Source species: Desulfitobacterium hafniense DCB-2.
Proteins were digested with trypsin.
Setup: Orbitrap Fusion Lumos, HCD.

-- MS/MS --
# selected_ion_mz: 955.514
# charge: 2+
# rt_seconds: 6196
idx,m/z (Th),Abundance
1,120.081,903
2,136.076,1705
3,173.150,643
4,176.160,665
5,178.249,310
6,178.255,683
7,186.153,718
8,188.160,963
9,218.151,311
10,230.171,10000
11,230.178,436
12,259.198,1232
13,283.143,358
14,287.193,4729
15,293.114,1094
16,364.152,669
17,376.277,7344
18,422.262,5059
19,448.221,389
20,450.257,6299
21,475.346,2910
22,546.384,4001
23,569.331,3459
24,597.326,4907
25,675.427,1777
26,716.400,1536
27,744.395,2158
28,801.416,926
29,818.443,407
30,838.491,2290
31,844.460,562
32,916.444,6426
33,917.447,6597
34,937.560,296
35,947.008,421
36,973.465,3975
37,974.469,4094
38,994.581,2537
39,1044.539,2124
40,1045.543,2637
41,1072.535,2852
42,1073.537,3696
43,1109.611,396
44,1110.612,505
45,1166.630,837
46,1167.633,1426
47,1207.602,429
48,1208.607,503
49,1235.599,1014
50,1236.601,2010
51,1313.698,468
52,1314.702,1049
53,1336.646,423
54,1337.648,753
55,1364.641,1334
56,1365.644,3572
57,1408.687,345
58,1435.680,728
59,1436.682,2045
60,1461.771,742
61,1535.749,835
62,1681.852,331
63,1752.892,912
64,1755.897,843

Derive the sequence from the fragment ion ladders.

The 2+ precursor ion, m/z 955.514, has neutral mass 1909.013 Da.

y ladder as read from the C-terminus, with water plus a proton (19.018) as the base:
y1 376.277: +357.259 = K(+229.16)
y2 475.346: +99.069 = V
y3 546.384: +71.038 = A
y4 675.427: +129.043 = E
y5 838.491: +163.064 = Y
y6 937.560: +99.069 = V
y7 994.581: +57.021 = G
y8 1109.611: +115.030 = D
y9 1166.630: +57.019 = G
y10 1313.698: +147.068 = F
Intact peptide (MH+) less the final y ion: 596.32 = a gap (residues unknown)

In the b series, reading runs from the N-terminus and begins at a proton (1.007):
b1 287.193: +286.186 = G with the terminal +229.16
b2 450.257: +163.064 = Y
b3 597.326: +147.069 = F
b4 744.395: +147.069 = F
b5 801.416: +57.021 = G
b6 916.444: +115.028 = D
b7 973.465: +57.021 = G
b8 1072.535: +99.070 = V
b9 1235.599: +163.064 = Y
b10 1364.641: +129.042 = E
b11 1435.680: +71.039 = A
From the final b ion to the whole peptide (MH+ minus water): 456.33 = maybe K(+229.16) + V; order not shown

The sequence assigned to this spectrum is [+229.1629]-GYFFGDGVYEAVK[+229.1629], and its computed mass is 1909.003 Da.

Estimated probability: 99%
Assigned peaks: y1+ (376.277); y2+ (475.346); y3+ (546.384); y4+ (675.427); y5+ (838.491); y6+ (937.560); y7+ (994.581); y8+ (1109.611); y9+ (1166.630); y10+ (1313.698); b1+ (287.193); b2+ (450.257); b3+ (597.326); b4+ (744.395); b5+ (801.416); b6+ (916.444); b7+ (973.465); b8+ (1072.535); b9+ (1235.599); b10+ (1364.641); b11+ (1435.680); a1+ (259.198); a2+ (422.262); a3+ (569.331); a4+ (716.400); a8+ (1044.539); a9+ (1207.602); a10+ (1336.646); precursor-NH3++ (947.008); int. YE (293.114); int. YEA (364.152); immonium F (120.081); immonium Y (136.076); tag ion (230.171); b6+ 13C (917.447); b7+ 13C (974.469); a8+ 13C (1045.543); b8+ 13C (1073.537); y8+ 13C (1110.612); a9+ 13C (1208.607)